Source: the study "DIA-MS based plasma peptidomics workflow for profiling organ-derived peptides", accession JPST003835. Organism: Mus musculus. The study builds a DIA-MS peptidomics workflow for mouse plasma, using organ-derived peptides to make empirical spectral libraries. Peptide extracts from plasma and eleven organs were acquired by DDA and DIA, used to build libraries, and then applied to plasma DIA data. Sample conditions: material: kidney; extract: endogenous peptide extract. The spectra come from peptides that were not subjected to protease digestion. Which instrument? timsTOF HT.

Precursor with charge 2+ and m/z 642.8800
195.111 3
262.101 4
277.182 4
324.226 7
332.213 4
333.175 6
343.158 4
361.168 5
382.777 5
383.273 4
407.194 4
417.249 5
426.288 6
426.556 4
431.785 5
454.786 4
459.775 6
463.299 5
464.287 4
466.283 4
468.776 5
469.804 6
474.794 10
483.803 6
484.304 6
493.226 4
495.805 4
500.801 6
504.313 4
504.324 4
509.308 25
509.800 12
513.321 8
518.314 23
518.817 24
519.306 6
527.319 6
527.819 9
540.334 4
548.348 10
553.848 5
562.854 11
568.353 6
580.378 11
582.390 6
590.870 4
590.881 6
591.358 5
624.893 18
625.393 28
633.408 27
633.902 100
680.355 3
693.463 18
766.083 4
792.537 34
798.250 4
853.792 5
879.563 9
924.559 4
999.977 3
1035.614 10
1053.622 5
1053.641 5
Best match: PILKQLVSSSVN (firm)
Modifications: none
Calculated mass: 1283.7449 Da
Precursor error: +0.4 ppm
Intensity explained: 30%
Cleavages seen: 7 of 11
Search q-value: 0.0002
Observed mass: 1283.745 Da
Ion assignments:
SSS internal: 262.10
b3: 324.23
VSSS internal: 361.17
b9-H2O 2+: 474.79
b9 2+: 483.80
b9 2+ iso1: 484.30
y5: 493.23
b10-H2O 2+: 518.31
b10-H2O 2+ iso1: 518.82
b10 2+: 527.32
b5: 580.38
b6: 693.46
b7: 792.54
b8: 879.56
b10-H2O: 1035.61
b10: 1053.62